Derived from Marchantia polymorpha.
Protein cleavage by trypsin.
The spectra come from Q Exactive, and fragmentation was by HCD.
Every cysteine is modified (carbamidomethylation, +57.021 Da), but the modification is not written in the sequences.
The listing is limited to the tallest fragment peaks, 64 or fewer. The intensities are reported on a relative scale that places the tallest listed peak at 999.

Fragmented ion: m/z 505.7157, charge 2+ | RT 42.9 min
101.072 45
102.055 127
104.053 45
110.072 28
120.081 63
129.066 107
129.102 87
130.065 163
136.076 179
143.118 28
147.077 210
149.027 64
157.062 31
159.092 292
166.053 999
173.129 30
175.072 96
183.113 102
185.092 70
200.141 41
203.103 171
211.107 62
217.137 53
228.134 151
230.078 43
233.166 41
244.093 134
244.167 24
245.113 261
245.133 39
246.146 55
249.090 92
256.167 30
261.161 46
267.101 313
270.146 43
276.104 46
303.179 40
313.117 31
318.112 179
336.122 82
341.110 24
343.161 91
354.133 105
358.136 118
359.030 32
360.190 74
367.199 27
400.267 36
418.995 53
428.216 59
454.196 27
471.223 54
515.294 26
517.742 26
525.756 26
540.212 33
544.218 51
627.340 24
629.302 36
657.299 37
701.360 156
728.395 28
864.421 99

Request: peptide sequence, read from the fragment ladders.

Given a precursor m/z of 505.7157 and a charge of 2+, the neutral mass equals 1009.417 Da.

y ions in order from the C-terminus, measured from water plus a proton (19.018):
y1 166.053: +147.035 = M(+15.99)
y2 267.101: +101.048 = T
y3 354.133: +87.032 = S
y4 540.212: +186.079 = W
Whole peptide (MH+) minus the last y ion: 470.21 = residues not identified by this step

b series from the N-terminal end, starting value H+ (1.007):
b2 228.134: +227.127 = a gap, perhaps A + R, or L/I + N, or Q + V
b3 343.161: +115.027 = D
b4 471.223: +128.062 = Q
b5 657.299: +186.076 = W
From the final b ion to the whole peptide (MH+ minus water): 335.11 = residues not identified by this step

From these steps alone: [227.127]DQWSTM(+15.99).

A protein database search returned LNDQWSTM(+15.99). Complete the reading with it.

227.127: LN, 227.127 by calculation
The whole peptide comes to 1009.417 Da, against 1009.417 measured.

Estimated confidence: confident
Assigned peaks: 101.072 -> immonium Q | 102.055 -> y(1)-CH4SO+ | 104.053 -> immonium M | 159.092 -> immonium W | 166.053 -> y(1)+ | 200.141 -> a(2)+ | 203.103 -> y(2)-CH4SO+ | 211.107 -> b(2)-NH3+ | 228.134 -> b(2)+ | 230.078 -> ND internal | 244.093 -> DQ internal | 249.090 -> y(2)-H2O+ | 267.101 -> y(2)+ | 336.122 -> y(3)-H2O+ | 343.161 -> b(3)+ | 354.133 -> y(3)+ | 358.136 -> NDQ internal | 454.196 -> b(4)-NH3+ | 471.223 -> b(4)+ | 540.212 -> y(4)+ | 544.218 -> NDQW internal | 629.302 -> a(5)+ | 657.299 -> b(5)+